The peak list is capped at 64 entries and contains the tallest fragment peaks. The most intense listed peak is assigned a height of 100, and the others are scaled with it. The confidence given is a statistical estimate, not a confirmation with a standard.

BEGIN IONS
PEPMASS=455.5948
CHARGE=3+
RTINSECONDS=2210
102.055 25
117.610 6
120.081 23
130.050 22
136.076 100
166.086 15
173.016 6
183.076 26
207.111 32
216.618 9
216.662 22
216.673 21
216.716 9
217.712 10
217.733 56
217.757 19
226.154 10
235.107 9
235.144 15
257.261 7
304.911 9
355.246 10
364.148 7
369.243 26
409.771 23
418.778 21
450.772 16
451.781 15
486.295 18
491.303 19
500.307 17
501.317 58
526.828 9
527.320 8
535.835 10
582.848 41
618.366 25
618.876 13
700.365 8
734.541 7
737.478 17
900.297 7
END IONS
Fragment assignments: 166.086 y_1+, 451.781 y_8++, 501.317 y_9++, 582.848 y_10++, 618.366 y_11++, 130.050 b_1+, 364.148 b_3+, 183.076 b_2-H2O+, 102.055 a_1+, 207.111 internal-AY-CO, 226.154 internal-PK, 235.107 internal-AY, 120.081 immonium F, 136.076 immonium Y
First choice: [+42.0106]-SAYVARKGPKVF
Estimated probability: 0.90
Modified residues: acetylation on the N-terminus; Calculated mass: 1363.7612 Da; Mass error: +1.0 ppm; Matched intensity: 49%; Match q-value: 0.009; Source protein: Cytochrome b-c1 complex subunit 7 (HERILL_LOCUS11150, A0A7R8UZ14); Residues: 2-13; Protein's organism: Hermetia illucens; Measured neutral mass: 1363.763 Da; Stretches of unproven order: A5-V11

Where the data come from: The sample was prepared from Hermetia illucens. Experimental condition: material: whole larvae; time: fifth-instar larvae, 24 h after challenge; treatment: untreated control; extract: 8 M urea lysate, ultrafiltration filtrate (peptides). The experiment did not involve protease digestion of the sample. Spectra were recorded on Q Exactive HF-X using HCD fragmentation.